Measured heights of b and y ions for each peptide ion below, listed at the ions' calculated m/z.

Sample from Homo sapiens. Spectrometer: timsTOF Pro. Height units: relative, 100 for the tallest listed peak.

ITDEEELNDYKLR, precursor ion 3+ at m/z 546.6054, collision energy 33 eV
(416.298, 31) (y3)
(579.361, 42) (y4)
(654.825, 63) (y10++)
(694.388, 60) (y5)
(732.349, 100) (b12++)
(808.431, 52) (y6)
(921.515, 60) (y7)
(1050.558, 46) (y8)
(1179.600, 84) (y9)

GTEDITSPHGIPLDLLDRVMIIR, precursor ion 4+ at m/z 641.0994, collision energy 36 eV
(401.287, 58) (y3)
(532.328, 70) (y4)
(564.850, 50) (y9++)
(631.396, 54) (y5)
(678.905, 62) (y11++)
(727.432, 100) (y12++)
(787.497, 9) (y6)
(812.484, 88) (y14++)
(881.014, 72) (y15++)
(929.540, 57) (y16++)
(973.056, 35) (y17++)
(1453.856, 13) (y12)

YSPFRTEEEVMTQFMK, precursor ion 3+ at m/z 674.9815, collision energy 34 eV
(553.280, 47) (y4)
(654.328, 71) (y5)
(785.368, 88) (y6)
(838.395, 70) (y13++)
(886.921, 100) (y14++)
(930.437, 46) (y15++)
(1139.500, 21) (b9)

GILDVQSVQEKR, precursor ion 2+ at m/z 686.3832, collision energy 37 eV
(303.214, 100) (y2)
(399.224, 74) (b4)
(498.292, 80) (b5)
(560.315, 53) (y4)
(626.351, 53) (b6)
(659.383, 68) (y5)
(713.383, 54) (b7)
(746.416, 71) (y6)
(874.474, 79) (y7)
(1088.569, 20) (y9)

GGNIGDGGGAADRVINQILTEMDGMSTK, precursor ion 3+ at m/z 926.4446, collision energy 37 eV
(335.193, 6) (y3)
(342.177, 60) (b4)
(399.199, 85) (b5)
(500.210, 28) (y9++)
(514.226, 31) (b6)
(523.254, 50) (y5)
(628.269, 46) (b8)
(638.281, 45) (y6)
(677.323, 32) (y12++)
(685.290, 59) (b9)
(734.345, 52) (y13++)
(756.327, 31) (b10)
(769.322, 36) (y7)
(776.877, 60) (b17++)
(827.364, 26) (b11)
(833.419, 37) (b18++)
(889.961, 40) (b19++)
(898.365, 27) (y8)
(918.471, 76) (y16++)
(940.485, 36) (b20++)
(942.391, 40) (b12)
(999.412, 47) (y9)
(1005.006, 32) (b21++)
(1011.503, 63) (y18++)
(1070.526, 67) (b22++)
(1104.043, 38) (y21++)
(1112.496, 18) (y10)
(1190.068, 63) (y23++)
(1218.578, 100) (y24++)
(1225.580, 19) (y11)
(1310.645, 48) (b15)
(1467.682, 22) (y13)

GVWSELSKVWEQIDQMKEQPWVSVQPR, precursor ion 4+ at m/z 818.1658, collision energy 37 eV
(343.176, 22) (b3)
(430.208, 42) (b4)
(499.299, 32) (y4)
(548.799, 36) (y9++)
(586.331, 42) (y5)
(651.330, 26) (b11++)
(672.335, 18) (b6)
(685.399, 100) (y6)
(715.359, 44) (b12++)
(742.888, 50) (y12++)
(864.430, 39) (y14++)
(887.462, 22) (b8)
(893.444, 36) (b15++)
(920.972, 41) (y15++)
(968.531, 39) (y8)
(986.531, 23) (b9)
(1049.523, 34) (y17++)
(1087.533, 44) (b18++)
(1096.590, 19) (y9)
(1151.562, 23) (b19++)
(1225.632, 29) (y10)
(1299.660, 32) (y21++)
(1301.652, 24) (b11)